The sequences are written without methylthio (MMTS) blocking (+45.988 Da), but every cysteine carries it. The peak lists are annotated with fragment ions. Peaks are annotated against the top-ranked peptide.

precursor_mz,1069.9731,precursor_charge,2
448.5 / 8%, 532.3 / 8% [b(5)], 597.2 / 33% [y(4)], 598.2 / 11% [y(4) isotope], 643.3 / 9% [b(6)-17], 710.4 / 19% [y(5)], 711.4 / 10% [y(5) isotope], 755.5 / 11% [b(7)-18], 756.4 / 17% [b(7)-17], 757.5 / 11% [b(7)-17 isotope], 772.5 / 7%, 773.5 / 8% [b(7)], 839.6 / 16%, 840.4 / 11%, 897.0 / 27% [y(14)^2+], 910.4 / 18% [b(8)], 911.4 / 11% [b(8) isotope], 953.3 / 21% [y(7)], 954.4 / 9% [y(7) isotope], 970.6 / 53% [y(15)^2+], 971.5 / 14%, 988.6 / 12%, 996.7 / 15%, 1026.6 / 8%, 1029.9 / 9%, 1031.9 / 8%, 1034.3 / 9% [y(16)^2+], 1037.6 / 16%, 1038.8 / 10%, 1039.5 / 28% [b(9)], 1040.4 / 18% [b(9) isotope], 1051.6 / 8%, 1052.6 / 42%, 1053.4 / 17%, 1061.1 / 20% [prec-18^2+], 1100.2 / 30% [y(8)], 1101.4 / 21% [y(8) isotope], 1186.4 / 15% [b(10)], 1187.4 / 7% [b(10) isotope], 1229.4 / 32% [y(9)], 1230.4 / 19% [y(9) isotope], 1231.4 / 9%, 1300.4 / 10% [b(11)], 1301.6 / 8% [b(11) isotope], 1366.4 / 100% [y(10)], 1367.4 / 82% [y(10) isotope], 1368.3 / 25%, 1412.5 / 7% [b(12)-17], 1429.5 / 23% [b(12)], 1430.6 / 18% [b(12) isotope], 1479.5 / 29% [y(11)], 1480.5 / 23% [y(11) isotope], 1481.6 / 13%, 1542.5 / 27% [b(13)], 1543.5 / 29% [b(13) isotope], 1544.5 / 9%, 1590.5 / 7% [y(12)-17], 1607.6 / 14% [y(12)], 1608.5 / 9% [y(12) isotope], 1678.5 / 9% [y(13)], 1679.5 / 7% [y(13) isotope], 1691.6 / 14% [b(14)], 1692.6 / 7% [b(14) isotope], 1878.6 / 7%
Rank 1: AQFNAQIHEFNEICWDK
Assignment confidence: 99%
Other possibilities: -
Chemical formula: C95H135N25O28S2; Calculated monoisotopic mass: 2137.9350 Da; Precursor error: -1.6 ppm; Cleavages seen: 14 of 16; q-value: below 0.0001; Species: Bemisia tabaci; Observed mass: 2137.932 Da; Stretches of unproven order: W15-K17

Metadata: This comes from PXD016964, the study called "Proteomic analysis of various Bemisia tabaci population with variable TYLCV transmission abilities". Origin (species): Bemisia tabaci. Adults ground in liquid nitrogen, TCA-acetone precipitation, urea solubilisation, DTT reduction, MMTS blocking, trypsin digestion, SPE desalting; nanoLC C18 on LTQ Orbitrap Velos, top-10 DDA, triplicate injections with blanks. The sample: material: whole adult insects; medium: cotton seedlings. Proteolysis was carried out with trypsin. The mass spectrometer used for acquisition was LTQ Orbitrap Velos. Fragment masses are of low resolution, good to about 0.5 m/z.